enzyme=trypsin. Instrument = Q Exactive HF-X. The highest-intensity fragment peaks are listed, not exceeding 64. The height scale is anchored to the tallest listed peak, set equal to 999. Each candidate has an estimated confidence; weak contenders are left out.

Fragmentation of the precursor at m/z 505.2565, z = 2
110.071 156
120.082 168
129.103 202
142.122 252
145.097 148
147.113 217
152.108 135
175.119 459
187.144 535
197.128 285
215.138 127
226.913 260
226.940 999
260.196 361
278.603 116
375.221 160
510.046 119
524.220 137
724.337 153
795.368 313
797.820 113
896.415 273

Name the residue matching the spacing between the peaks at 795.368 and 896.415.
The gap comes to 101.047. The residue that fits is threonine (T), residue mass 101.048.

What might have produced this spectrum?
ITASLC(mmts)DLK (0.99)

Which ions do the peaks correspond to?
{"y1": 147.113, "y2": 260.196, "y3": 375.221, "y4": 524.220, "y6": 724.337, "y7": 795.368, "y8": 896.415, "b2": 215.138, "y1-H2O": 129.103, "b2-H2O": 197.128, "a2": 187.144}